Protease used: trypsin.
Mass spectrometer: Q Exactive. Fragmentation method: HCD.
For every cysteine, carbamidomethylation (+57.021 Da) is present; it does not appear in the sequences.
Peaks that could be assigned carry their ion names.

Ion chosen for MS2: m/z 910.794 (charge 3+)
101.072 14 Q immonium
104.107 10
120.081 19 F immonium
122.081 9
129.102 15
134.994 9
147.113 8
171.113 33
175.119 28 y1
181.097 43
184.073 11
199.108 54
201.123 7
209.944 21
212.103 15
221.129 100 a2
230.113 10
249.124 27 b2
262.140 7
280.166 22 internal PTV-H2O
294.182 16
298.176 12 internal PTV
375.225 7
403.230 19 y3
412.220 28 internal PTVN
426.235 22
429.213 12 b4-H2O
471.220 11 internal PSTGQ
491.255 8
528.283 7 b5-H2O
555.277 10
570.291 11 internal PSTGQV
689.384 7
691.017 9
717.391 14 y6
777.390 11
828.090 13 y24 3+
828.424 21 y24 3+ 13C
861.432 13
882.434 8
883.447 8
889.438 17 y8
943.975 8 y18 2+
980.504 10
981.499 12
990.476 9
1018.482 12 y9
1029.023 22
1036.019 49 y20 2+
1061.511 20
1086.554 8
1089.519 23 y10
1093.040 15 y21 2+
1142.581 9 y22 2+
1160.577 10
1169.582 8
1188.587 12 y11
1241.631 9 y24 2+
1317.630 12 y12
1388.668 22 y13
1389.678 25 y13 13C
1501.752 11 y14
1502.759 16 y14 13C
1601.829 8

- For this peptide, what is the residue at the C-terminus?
  R = arginine.

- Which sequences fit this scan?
  * TFPTVNPSTGQVIAEVAEGDKADIDR: almost certain, 99%